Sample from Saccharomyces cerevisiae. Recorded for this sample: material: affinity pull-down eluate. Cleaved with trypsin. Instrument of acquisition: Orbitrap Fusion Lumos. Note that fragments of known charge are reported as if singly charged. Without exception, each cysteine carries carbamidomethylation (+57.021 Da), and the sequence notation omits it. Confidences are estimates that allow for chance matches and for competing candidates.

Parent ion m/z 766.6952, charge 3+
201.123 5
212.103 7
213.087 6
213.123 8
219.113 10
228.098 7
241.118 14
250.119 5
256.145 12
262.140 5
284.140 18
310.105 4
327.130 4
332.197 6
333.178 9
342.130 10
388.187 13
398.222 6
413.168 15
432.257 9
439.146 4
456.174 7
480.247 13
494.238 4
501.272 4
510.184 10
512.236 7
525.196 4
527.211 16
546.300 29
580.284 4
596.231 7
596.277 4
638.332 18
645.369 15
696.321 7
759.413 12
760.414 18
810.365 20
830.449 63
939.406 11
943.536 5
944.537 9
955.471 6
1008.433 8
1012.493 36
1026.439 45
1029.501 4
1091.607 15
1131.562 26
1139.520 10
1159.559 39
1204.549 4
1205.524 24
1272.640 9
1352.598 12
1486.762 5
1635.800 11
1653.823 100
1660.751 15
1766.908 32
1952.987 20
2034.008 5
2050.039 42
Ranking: {"[Delta:H(2)C(2)]-VDFIHPGYGFLSENSEFADK": 0.80}
Precursor neutral mass: 2297.064 Da
Fragment matches: 213.12 a(2), 241.12 b(2), 262.14 y(2), 333.18 y(3), 388.19 b(3), 398.22 int(FIH), 480.25 y(4), 501.27 b(4), 580.28 b(10)^2+, 638.33 b(5), 696.32 y(6), 810.37 y(7), 939.41 y(8), 955.47 b(8), 1008.43 y(9)-18, 1012.49 b(9), 1026.44 y(9), 1131.56 a(10), 1139.52 y(10), 1159.56 b(10), 1272.64 b(11), 1660.75 y(15)